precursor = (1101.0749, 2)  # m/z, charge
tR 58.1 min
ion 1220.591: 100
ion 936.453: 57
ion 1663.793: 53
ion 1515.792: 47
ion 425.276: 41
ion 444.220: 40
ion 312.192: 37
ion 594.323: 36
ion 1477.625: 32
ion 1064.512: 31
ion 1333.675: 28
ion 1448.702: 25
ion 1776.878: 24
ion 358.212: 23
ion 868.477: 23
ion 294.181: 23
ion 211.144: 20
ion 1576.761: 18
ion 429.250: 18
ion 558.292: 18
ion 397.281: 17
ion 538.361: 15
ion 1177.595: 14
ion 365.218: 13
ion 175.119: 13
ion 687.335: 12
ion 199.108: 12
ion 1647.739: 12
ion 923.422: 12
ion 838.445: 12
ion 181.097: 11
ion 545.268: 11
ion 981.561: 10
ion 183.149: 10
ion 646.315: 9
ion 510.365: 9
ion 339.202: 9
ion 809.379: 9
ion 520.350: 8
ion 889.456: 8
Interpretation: PTLLLSQDLPSLNYTTPGDR
Confidence: near certain
Close rivals: n/a
Theoretical neutral mass: 2200.1376 Da
Precursor mass error: -1.1 ppm
Intensity explained: 63%
Bond coverage: 14 of 19
Peaks accounted for:
y11: 1220.59
y15: 1663.79
b4: 425.28
y4: 444.22
b3: 312.19
y12: 1333.68
y13: 1448.70
y16: 1776.88
b8: 868.48
b3-H2O: 294.18
int LP: 211.14
y14: 1576.76
a4: 397.28
b5: 538.36
y1: 175.12
b2: 199.11
y8: 923.42
b2-H2O: 181.10
y5: 545.27
b9: 981.56
int LP-CO: 183.15
y6: 646.32
a5: 510.37
y7: 809.38
b5-H2O: 520.35

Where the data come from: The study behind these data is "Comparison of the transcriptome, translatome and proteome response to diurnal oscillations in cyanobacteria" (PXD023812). The sample was prepared from Synechocystis sp. PCC 6803 substr. GT-I. Experimental condition: strain: PCC 6803 substrain GT-I; material: cells; medium: BG-11; setting: turbidostat photobioreactor, artificial day-night light regime, 7% CO2. The sample was digested using trypsin. Note that the data were acquired on Q Exactive HF with HCD fragmentation.